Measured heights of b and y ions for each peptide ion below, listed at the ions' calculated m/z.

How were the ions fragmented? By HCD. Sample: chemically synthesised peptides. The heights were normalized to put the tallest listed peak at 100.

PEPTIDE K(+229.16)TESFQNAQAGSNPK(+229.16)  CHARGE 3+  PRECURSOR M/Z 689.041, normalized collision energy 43
    237.168 = 6 y(2)²⁺
    338.197 = 2 b(4)²⁺
    376.276 = 23 y(1)
    459.313 = 12 b(2)
    473.328 = 100 y(2)
    532.782 = 3 b(7)²⁺
    568.301 = 5 b(8)²⁺
    587.371 = 9 y(3)
    588.355 = 26 b(3)
    674.403 = 8 y(4)
    675.387 = 36 b(4)
    731.425 = 25 y(5)
    802.462 = 17 y(6)
    822.456 = 17 b(5)
    950.514 = 9 b(6)
    1064.557 = 6 b(7)
    1135.594 = 3 b(8)

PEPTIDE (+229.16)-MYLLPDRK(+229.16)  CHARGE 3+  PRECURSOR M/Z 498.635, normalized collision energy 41
    266.692 = 43 y(2)²⁺
    361.211 = 49 b(1)
    372.732 = 8 y(4)²⁺
    376.276 = 34 y(1)
    429.274 = 5 y(5)²⁺
    485.816 = 3 y(6)²⁺
    524.274 = 100 b(2)
    532.377 = 8 y(2)
    559.815 = 3 b(7)²⁺
    567.348 = 14 y(7)²⁺
    637.358 = 78 b(3)
    744.457 = 17 y(4)
    750.442 = 26 b(4)
    857.541 = 6 y(5)
    962.522 = 9 b(6)
    970.625 = 4 y(6)
    1133.688 = 5 y(7)

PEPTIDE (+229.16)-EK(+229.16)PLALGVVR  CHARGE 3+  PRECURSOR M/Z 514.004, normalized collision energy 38
    175.119 = 70 y(1)
    274.187 = 4 y(2)
    358.739 = 33 b(2)²⁺
    359.213 = 15 b(1)
    407.265 = 5 b(3)²⁺
    430.277 = 11 y(4)
    463.807 = 20 b(4)²⁺
    499.326 = 42 b(5)²⁺
    543.361 = 10 y(5)
    555.868 = 22 b(6)²⁺
    584.379 = 100 b(7)²⁺
    591.400 = 17 y(9)²⁺
    614.398 = 13 y(6)
    633.913 = 33 b(8)²⁺
    683.447 = 13 b(9)²⁺
    716.471 = 4 b(2)
    727.482 = 3 y(7)
    824.535 = 30 y(8)
    1167.750 = 2 b(7)

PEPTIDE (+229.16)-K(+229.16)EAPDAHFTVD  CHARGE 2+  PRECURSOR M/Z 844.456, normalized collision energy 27
    233.113 = 2 y(2)
    481.229 = 2 y(4)
    500.297 = 21 b(5)²⁺
    535.816 = 12 b(6)²⁺
    587.428 = 3 b(1)
    604.345 = 100 b(7)²⁺
    618.288 = 8 y(5)
    677.880 = 79 b(8)²⁺
    689.325 = 15 y(6)
    716.471 = 8 b(2)
    728.403 = 60 b(9)²⁺
    777.938 = 47 b(10)²⁺
    787.508 = 9 b(3)
    901.405 = 4 y(8)
    972.442 = 3 y(9)
    999.588 = 30 b(5)
    1070.625 = 14 b(6)
    1207.684 = 5 b(7)

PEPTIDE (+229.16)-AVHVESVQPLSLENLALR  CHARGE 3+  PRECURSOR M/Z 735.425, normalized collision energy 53
    175.119 = 15 y(1)
    269.171 = 47 b(3)²⁺
    288.203 = 3 y(2)
    301.207 = 48 b(1)
    318.705 = 5 b(4)²⁺
    359.240 = 2 y(3)
    383.226 = 6 b(5)²⁺
    400.276 = 100 b(2)
    426.742 = 3 b(6)²⁺
    472.324 = 2 y(4)
    537.335 = 57 b(3)
    540.306 = 3 b(8)²⁺
    586.367 = 4 y(5)
    636.403 = 5 b(4)
    715.410 = 1 y(6)
    765.446 = 3 b(5)
    834.470 = 2 y(15)²⁺
    852.478 = 1 b(6)
    915.526 = 3 y(8)
    1125.663 = 2 y(10)

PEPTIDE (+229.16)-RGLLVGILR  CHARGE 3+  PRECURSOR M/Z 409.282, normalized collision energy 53
    175.119 = 100 y(1)
    193.639 = 39 b(1)²⁺
    222.150 = 33 b(2)²⁺
    229.658 = 1 y(4)²⁺
    278.692 = 13 b(3)²⁺
    279.192 = 3 y(5)²⁺
    288.203 = 14 y(2)
    335.234 = 14 b(4)²⁺
    335.734 = 4 y(6)²⁺
    384.768 = 4 b(5)²⁺
    386.271 = 9 b(1)
    413.279 = 2 b(6)²⁺
    443.293 = 9 b(2)
    458.309 = 26 y(4)
    556.377 = 15 b(3)
    557.377 = 15 y(5)
    669.461 = 10 b(4)
    670.461 = 8 y(6)
    768.529 = 3 b(5)
    825.551 = 2 b(6)
    840.567 = 2 y(8)

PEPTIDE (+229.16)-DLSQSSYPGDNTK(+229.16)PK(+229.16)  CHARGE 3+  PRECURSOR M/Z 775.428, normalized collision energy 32
    345.197 = 24 b(1)
    376.276 = 7 y(1)
    415.797 = 8 y(3)²⁺
    458.281 = 16 b(2)
    466.321 = 13 y(4)²⁺
    473.328 = 64 y(2)
    523.342 = 100 y(5)²⁺
    545.313 = 10 b(3)
    580.856 = 6 y(6)²⁺
    657.893 = 78 y(8)²⁺
    673.372 = 11 b(4)
    739.424 = 13 y(9)²⁺
    760.404 = 15 b(5)
    782.940 = 8 y(10)²⁺
    826.456 = 12 y(11)²⁺
    847.436 = 27 b(6)
    890.486 = 7 y(12)²⁺
    926.478 = 37 b(13)²⁺
    931.634 = 3 y(4)
    934.002 = 13 y(13)²⁺
    990.544 = 9 y(14)²⁺
    1010.499 = 35 b(7)
    1045.677 = 6 y(5)
    1164.573 = 2 b(9)
    1217.725 = 4 y(7)
    1279.600 = 28 b(10)
    1314.778 = 24 y(8)
    1393.643 = 4 b(11)
    1494.691 = 3 b(12)